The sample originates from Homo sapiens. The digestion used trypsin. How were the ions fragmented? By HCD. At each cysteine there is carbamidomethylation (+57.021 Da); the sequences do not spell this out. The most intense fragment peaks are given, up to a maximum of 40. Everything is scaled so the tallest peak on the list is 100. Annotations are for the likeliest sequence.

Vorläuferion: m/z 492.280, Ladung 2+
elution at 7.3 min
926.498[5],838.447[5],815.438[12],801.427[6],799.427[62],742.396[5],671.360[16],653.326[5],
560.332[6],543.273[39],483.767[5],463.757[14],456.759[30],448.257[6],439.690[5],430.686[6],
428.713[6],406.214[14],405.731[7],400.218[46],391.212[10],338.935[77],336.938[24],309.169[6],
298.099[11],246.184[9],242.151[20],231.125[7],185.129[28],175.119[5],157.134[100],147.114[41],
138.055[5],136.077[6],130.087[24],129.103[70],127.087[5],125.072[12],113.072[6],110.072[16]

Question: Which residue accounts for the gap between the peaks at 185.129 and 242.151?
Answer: The gap is 57.022, which matches glycine (G), residue mass 57.021.

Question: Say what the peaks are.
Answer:
ion	m/z
a2	157.134
y1-18	129.103
y7	799.427
y7^2+	400.218
y1	147.114
y4	543.273
y8^2+	456.759
b2	185.129
y1-17	130.087
b3	242.151
imm. H	110.072
y5	671.360
y3	406.214
int HC	298.099
y2	246.184
b6-18	560.332
parent-17^2+	483.767

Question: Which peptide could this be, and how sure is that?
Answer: ALGAKHCVK
Certainty: 0.99

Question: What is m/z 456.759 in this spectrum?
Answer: Peak at m/z 456.759, assigned y8^2+: the last 8 residues (LGAKHCVK), charge 2+.